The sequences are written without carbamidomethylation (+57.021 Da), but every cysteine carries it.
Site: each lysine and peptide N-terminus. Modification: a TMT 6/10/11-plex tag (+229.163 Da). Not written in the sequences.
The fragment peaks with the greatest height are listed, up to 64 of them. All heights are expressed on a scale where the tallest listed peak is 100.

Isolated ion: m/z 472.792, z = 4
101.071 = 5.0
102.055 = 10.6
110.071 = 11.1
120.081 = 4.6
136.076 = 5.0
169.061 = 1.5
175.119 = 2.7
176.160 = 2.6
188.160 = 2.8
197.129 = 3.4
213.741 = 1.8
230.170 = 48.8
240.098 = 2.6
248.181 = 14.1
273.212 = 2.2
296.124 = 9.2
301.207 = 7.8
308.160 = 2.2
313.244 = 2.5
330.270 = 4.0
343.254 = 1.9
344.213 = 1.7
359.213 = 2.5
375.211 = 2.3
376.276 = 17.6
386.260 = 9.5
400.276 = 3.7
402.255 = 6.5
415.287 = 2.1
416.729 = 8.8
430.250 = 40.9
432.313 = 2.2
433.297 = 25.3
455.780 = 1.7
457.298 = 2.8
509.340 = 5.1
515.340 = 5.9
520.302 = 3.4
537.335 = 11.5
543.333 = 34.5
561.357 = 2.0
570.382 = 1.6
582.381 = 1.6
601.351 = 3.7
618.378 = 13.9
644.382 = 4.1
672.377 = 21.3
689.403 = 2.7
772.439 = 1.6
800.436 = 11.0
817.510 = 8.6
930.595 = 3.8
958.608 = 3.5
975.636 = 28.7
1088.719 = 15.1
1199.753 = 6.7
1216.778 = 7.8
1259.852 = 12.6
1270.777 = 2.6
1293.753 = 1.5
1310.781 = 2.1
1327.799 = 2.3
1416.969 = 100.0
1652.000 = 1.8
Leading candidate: AELEQLKGQGK
Confidence: high, 99%
Modified residues: only the fixed ones | Formula: C75[13C]12H149N18[15N]3O24 | Calculated monoisotopic mass: 1887.1398 Da | Bonds covered: 10 of 10 | Neutral mass: 1887.139 Da | Order not shown by the fragments: none
Assignments:
101.071,Q immonium
102.055,E immonium
230.170,whole tag
273.212,a1+
301.207,b1+
376.276,y1+
402.255,a2+
415.287,y2-H2O+
430.250,b2+
433.297,y2+
515.340,a3+
543.333,b3+
561.357,y3+
601.351,y4-NH3+
618.378,y4+
644.382,a4+
672.377,b4+
772.439,a5+
800.436,b5+
958.608,y5-NH3+
975.636,y5+
1088.719,y6+
1199.753,y7-NH3+
1216.778,y7+
1270.777,b7+
1310.781,b8-NH3+
1327.799,b8+

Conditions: Sample from Homo sapiens. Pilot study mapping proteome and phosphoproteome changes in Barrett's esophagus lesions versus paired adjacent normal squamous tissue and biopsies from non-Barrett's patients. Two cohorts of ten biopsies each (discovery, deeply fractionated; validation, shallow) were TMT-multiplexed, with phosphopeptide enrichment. The sample: material: esophageal biopsy; multiplexed: Barrett's esophagus, paired adjacent normal and non-Barrett's control biopsies. Proteins were subjected to digestion with trypsin. Mass spectrometer: Q Exactive HF-X. Fragment peaks have been charge-reduced to 1+ wherever their charge could be determined.